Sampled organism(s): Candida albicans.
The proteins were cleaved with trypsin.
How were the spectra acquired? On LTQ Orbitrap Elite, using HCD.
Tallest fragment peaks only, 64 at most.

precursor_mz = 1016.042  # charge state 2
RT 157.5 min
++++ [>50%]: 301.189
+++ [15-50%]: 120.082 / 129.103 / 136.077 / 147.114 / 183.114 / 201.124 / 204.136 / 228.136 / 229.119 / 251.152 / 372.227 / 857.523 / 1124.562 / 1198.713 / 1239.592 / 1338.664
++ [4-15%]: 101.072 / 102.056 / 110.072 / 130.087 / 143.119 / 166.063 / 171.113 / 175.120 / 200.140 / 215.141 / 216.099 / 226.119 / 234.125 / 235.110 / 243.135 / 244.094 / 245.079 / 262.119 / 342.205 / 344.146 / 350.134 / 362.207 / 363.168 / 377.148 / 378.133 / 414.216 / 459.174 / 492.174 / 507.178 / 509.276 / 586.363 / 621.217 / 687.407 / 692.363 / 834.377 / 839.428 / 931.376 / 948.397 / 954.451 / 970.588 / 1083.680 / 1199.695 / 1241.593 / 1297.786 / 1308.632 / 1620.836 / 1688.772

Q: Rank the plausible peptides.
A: INFDDEVDLIGLTTLAPGK (confidence 99%)

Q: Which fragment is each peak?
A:
301.19  y3
120.08  imm F
228.14  b2
372.23  y4
229.12  internal-EV
147.11  y1
201.12  internal-EV-CO
129.10  y1-H2O
857.52  y9
204.14  y2
1198.71  y12
262.12  internal-NF
234.13  internal-NF-CO
687.41  y7
342.21  internal-DLI
245.08  internal-DE
130.09  y1-NH3
970.59  y10
215.14  internal-LT
378.13  internal-FDD
948.40  b8
344.15  internal-DEV
377.15  internal-NFD
200.14  a2
102.06  imm E
586.36  y6
143.12  internal-IG-CO
1297.79  y13
1083.68  y11
171.11  internal-IG
459.17  internal-DDEV
931.38  b8-NH3
226.12  internal-APG
507.18  internal-FDDE
492.17  internal-NFDD

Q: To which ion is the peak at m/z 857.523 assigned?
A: m/z 857.523 is due to y9, that is, the last 9 residues (GLTTLAPGK), charge 1+.

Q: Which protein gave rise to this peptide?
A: Aconitate hydratase, mitochondrial (ACO1, P82611), residues 716 to 734.

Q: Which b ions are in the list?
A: b2 and b8.